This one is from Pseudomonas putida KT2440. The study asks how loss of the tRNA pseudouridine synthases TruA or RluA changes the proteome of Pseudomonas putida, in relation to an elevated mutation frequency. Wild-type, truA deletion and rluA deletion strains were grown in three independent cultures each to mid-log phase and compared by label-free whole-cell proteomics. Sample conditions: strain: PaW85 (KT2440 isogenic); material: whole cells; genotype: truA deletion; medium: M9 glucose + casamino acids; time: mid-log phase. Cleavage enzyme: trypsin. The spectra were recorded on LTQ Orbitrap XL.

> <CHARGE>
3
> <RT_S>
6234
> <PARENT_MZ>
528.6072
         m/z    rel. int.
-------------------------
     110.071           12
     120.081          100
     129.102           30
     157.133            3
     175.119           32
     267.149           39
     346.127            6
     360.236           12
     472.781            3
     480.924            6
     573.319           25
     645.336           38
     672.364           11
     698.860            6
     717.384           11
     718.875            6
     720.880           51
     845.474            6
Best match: FFTEDVKEIDGKR [0.99]
Calculated monoisotopic mass: 1582.7991 Da; Share of listed intensity explained: 64%; Bond coverage: 7 of 12; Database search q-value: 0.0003; Order not fixed by the main ion series: T3-D5, E8-D10, G11-K12
Fragment ions:
* 120.081 = imm F
* 175.119 = y1+
* 267.149 = a2+
* 346.127 = internal-TED
* 360.236 = y3+
* 472.781 = y8++
* 645.336 = y11++
* 717.384 = y6+
* 718.875 = y12++
* 845.474 = y7+